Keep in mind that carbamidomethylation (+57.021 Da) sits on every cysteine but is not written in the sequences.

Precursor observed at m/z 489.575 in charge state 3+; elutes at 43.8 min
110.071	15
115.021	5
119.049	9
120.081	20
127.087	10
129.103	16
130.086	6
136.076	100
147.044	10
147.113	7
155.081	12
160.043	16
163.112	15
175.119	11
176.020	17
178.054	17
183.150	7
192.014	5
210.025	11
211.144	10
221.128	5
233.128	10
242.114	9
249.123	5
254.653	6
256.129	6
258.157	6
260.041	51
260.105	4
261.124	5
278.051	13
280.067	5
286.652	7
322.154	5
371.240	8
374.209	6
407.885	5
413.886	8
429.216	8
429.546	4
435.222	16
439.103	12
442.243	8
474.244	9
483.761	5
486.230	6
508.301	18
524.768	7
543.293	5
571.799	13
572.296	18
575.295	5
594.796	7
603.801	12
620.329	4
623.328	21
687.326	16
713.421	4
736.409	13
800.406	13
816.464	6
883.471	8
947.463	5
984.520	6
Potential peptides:
1) YPGTTFIDHLM(ox)R (confidence 99%)
Elemental formula: C66H99N17O19S
Explained intensity: 53%
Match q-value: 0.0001
Neutral mass: 1465.703 Da
Residues the ladder does not order: H9-L10
Annotated peaks: immonium H = 110.071 | immonium F = 120.081 | immonium Y = 136.076 | y1 = 175.119 | a2 = 233.128 | y4-CH4SO 2+ = 254.653 | int(PGT) = 256.129 | y2-CH4SO = 258.157 | b2 = 261.124 | y4 2+ = 286.652 | y2 = 322.154 | y3-CH4SO = 371.240 | y11 3+ = 435.222 | y7-CH4SO 2+ = 442.243 | y7 2+ = 474.244 | y4-CH4SO = 508.301 | y8 2+ = 524.768 | y9-CH4SO 2+ = 543.293 | y10-CH4SO 2+ = 571.799 | y4 = 572.296 | y9 2+ = 575.295 | y10-H2O 2+ = 594.796 | y10 2+ = 603.801 | y5-CH4SO = 623.328 | y5 = 687.326 | y6-CH4SO = 736.409 | y6 = 800.406 | y7 = 947.463

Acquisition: The digesting enzyme was trypsin. Fragment spectra were generated by HCD and measured on Q Exactive.